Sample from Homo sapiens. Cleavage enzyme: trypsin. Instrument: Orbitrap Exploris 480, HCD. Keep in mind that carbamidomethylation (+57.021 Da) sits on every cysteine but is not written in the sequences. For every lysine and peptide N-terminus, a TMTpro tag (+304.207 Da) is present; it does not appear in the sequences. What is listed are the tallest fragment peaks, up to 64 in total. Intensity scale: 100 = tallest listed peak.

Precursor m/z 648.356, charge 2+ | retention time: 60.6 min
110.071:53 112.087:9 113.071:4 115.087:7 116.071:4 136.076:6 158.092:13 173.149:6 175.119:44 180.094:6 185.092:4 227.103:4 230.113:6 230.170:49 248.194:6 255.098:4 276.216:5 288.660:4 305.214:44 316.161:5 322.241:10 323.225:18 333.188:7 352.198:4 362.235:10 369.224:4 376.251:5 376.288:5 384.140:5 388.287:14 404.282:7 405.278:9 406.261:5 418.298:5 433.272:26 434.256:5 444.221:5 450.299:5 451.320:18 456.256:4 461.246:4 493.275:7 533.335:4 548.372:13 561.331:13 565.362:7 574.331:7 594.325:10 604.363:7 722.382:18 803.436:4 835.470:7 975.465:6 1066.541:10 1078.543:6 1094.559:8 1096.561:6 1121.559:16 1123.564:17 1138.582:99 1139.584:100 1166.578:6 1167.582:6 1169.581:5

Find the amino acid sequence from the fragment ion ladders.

A precursor at m/z 648.356 with charge 2+ means a neutral mass of 1294.697 Da.

Start at 19.018 (water plus a proton) and follow the y series from the C-terminus:
y1 175.119: +156.101 = R
y3 333.188: +158.069 = a gap, perhaps A + S, or G + T
y4 461.246: +128.058 = Q
y5 574.331: +113.085 = L/I
y7 803.436: +229.105 = a gap, perhaps Q + T
End of the y ladder to MH+: 492.27 = a gap, perhaps G + M, or S + T, after taking off the terminal +304.21

For the b series, read from the N-terminus and start from a proton (1.007):
b1 362.235: +361.228 = G with the terminal +304.21
b2 493.275: +131.040 = M
b3 594.325: +101.050 = T
b4 722.382: +128.057 = Q
b5 835.470: +113.088 = L/I

These steps get as far as GMTQLQ[gap 158.069]R, leaving the gaps open. L = Leu or Ile.

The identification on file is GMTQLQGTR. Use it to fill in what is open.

GT weighs 158.069, for the gap of 158.069.
Total: 1294.699 Da calculated, 1294.697 Da from the precursor.

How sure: 99%
Annotation: 112.087 [R-NH3 immonium], 158.092 [y1-NH3], 175.119 [y1], 305.214 [tag ion], 316.161 [y3-NH3], 333.188 [y3], 362.235 [b1], 444.221 [y4-NH3], 461.246 [y4], 493.275 [b2], 574.331 [y5], 594.325 [b3], 722.382 [b4], 803.436 [y7], 835.470 [b5]